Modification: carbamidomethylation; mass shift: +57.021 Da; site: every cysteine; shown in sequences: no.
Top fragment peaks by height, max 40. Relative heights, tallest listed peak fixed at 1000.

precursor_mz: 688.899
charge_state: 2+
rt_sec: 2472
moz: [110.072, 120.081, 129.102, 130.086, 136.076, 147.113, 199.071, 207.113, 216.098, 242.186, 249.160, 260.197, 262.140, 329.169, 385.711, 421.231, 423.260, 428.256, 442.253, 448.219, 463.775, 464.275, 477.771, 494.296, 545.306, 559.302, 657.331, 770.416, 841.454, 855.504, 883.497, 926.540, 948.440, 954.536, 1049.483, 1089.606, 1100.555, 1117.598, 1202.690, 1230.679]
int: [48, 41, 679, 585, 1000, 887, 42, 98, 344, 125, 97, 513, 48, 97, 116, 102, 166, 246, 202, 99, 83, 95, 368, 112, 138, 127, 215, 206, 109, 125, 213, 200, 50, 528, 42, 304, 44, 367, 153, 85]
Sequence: KGERADLIAYLK
Certainty: near certain
Runners-up: none found
Formula: C62H105N17O18
Monoisotopic mass: 1375.7823 Da
Explained intensity: 81%
Backbone bonds with an ion: 6 of 11
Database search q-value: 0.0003
Protein's organism: Mus musculus
Measured neutral mass: 1375.783 Da
Order not shown by the fragments: K1-D6
Peak assignments: 129.102 [y1-H2O], 130.086 [y1-NH3], 136.076 [Imm-Y], 147.113 [y1], 242.186 [y2-H2O], 260.197 [y2], 329.169 [b6++], 385.711 [b7++], 423.260 [y3], 442.253 [b8++], 477.771 [b9++], 494.296 [y4], 559.302 [b10++], 657.331 [b6], 770.416 [b7], 855.504 [a8], 883.497 [b8], 926.540 [a9], 954.536 [b9], 1089.606 [a10], 1117.598 [b10], 1202.690 [a11], 1230.679 [b11]

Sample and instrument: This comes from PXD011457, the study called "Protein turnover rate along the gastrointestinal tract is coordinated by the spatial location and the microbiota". Species sampled: Mus musculus. Enzymatic digestion was performed using trypsin. MS2 fragmentation method: HCD.